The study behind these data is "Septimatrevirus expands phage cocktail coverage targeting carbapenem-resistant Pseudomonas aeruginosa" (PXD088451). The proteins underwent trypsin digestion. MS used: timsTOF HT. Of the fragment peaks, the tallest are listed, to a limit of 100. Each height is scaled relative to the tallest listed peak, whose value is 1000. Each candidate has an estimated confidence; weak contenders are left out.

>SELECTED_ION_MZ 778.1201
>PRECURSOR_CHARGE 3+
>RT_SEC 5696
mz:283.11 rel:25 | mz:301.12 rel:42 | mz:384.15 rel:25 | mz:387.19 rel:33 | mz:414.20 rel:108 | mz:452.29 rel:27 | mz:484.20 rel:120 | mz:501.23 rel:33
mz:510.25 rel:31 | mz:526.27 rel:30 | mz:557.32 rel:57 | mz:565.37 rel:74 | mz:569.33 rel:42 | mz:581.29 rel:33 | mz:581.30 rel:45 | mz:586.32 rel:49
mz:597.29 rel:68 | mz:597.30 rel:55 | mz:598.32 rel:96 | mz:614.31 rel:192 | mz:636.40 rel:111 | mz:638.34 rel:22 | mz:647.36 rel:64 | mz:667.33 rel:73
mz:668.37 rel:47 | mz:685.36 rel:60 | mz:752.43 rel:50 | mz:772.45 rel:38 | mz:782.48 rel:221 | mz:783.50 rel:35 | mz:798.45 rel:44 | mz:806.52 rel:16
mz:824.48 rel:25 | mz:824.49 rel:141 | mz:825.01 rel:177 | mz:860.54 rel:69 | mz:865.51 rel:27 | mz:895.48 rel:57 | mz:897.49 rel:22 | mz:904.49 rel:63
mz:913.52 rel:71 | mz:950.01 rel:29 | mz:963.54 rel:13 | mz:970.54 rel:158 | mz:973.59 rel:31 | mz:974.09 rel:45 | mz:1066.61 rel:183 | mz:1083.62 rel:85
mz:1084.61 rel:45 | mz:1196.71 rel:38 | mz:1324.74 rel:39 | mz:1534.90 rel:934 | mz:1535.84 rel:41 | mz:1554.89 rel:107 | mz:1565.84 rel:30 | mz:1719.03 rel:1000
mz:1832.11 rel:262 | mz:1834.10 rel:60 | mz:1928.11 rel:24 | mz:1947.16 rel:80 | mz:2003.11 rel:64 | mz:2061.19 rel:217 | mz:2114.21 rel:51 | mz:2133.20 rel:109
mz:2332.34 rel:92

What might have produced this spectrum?
TVADNIALPLQILGMPKPEIAK (prob. 99%)

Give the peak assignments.
557.32 y5+ | 782.48 y7+ | 913.52 y8+ | 970.54 y9+ | 1083.62 y10+ | 1196.71 y11+ | 1534.90 y14+ | 824.49 y15++ | 1719.03 y16+ | 1832.11 y17+ | 973.59 y18++ | 2061.19 y19+ | 1066.61 y20++ | 387.19 b4+ | 501.23 b5+ | 614.31 b6+ | 685.36 b7+ | 798.45 b8+ | 895.48 b9+ | 2114.21 y20-H2O+ | 484.20 b5-NH3+ | 597.29 b6-NH3+ | 1084.61 b21-H2O++ | 586.32 a6+ | 772.45 precursor-NH3+++ | 2332.34 precursor+ | 301.12 internal ADN | 452.29 internal LPLQ | 565.37 internal PLQIL | 974.09 y18++ M+1

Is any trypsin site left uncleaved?
None.

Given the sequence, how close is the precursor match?
The calculated m/z comes out at 778.1151, for an error of +6.4 ppm.

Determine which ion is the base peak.
The annotation at m/z 1719.03 is y16+, which stands for the last 16 residues (ALPLQILGMPKPEIAK), charge 1+.

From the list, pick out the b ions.
b4, b5, b6, b7, b8 and b9.